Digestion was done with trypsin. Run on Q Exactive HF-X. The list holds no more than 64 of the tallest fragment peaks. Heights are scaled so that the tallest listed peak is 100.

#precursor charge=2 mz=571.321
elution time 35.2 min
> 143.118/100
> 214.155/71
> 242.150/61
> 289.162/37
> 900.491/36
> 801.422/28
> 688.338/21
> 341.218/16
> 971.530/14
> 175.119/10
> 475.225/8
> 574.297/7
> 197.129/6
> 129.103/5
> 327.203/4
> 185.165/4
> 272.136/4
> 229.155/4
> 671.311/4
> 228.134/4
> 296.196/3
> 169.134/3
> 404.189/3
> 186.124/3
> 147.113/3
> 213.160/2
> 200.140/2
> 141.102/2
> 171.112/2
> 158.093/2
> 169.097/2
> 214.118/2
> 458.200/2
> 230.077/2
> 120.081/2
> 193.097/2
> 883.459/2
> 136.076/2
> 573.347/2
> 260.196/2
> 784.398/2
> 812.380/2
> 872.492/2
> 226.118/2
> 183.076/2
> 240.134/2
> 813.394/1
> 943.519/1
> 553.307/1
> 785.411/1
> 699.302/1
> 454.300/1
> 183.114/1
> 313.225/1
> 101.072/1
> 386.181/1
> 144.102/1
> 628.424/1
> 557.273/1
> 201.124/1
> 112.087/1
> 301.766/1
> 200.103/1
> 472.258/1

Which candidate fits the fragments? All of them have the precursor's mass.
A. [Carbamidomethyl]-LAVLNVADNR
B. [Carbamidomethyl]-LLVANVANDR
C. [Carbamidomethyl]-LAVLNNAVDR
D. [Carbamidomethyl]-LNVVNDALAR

A ([Carbamidomethyl]-LAVLNVADNR).

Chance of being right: 85%
What each peak is:
imm R-NH3 112.087
a1 143.118
y1-NH3 158.093
b1 171.112
y1 175.119
internal VL-CO 185.165
internal NV-CO 186.124
internal LN-CO 200.140
internal VL 213.160
internal NV 214.118
a2 214.155
internal LN 228.134
internal DN 230.077
b2 242.150
y2-NH3 272.136
y2 289.162
a3 313.225
internal VLN 327.203
b3 341.218
y3-H2O 386.181
y3 404.189
b4 454.300
y4-NH3 458.200
y4 475.225
y5-NH3 557.273
y5 574.297
y6-NH3 671.311
y6 688.338
y7-NH3 784.398
y7 801.422
y8-NH3 883.459
y8 900.491
y9 971.530